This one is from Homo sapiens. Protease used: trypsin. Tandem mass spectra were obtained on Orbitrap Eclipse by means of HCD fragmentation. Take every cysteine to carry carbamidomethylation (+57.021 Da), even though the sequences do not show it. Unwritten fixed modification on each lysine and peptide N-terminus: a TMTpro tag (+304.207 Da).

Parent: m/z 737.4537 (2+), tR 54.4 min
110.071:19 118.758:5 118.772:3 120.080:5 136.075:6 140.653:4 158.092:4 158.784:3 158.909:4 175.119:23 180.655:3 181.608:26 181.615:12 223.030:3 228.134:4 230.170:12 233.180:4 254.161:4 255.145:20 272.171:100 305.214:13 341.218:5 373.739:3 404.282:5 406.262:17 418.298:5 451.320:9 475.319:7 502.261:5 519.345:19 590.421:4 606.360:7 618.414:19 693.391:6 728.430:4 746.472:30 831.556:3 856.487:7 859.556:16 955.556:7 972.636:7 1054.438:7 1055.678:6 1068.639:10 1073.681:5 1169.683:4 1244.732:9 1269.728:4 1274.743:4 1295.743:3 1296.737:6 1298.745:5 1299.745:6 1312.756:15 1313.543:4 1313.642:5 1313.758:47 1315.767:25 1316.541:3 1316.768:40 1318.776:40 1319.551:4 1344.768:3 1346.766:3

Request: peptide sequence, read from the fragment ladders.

The precursor at m/z 737.4537 with charge 2+ has a neutral mass of 1472.893 Da.

y series, read from the C-terminus, starting from water plus a proton (19.018):
y1 175.119: +156.101 = R
y2 272.171: +97.052 = P
y4 502.261: +230.090 = a mass that would fit E + T, or M + V
y6 728.430: +226.169 = possibly L/I + L/I
y7 856.487: +128.057 = Q
y8 955.556: +99.069 = V
y9 1068.639: +113.083 = L/I
Subtracting the last y ion from MH+: 405.26 = T with the terminal +304.21

Series: b; read from: N-terminus; start: a proton (1.007):
b1 406.262: +405.255 = T with the terminal +304.21
b2 519.345: +113.083 = L/I
b3 618.414: +99.069 = V
b4 746.472: +128.058 = Q
b5 859.556: +113.084 = L/I
b6 972.636: +113.080 = L/I
b7 1073.681: +101.045 = T
Spacing between the final b ion and MH+ minus water: 382.21 = an unresolved gap

Given the precursor mass, the b ion at 1073.681 and the y ion at 272.171 break bonds that are 129.06 apart: E

The matching sequence is TLVQILTEPR, which has a calculated mass of 1472.889 Da. The steps do not tell L from I, so the letters chosen there are not shown by the ladders.

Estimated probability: 99%
Fragment matches: y(2) = 272.171; b(4) = 746.472; y(1) = 175.119; y(2)-NH3 = 255.145; b(2) = 519.345; b(3) = 618.414; b(1) = 406.262; b(5) = 859.556; cleaved tag = 305.214; y(9) = 1068.639; y(7) = 856.487; y(8) = 955.556; b(6) = 972.636; b(7)-H2O = 1055.678; int. LVQ = 341.218; b(7) = 1073.681; y(4) = 502.261; y(6) = 728.430; y(1)-NH3 = 158.092; a(3) = 590.421; int. VQ = 228.134; y(2)-H2O = 254.161; a(5) = 831.556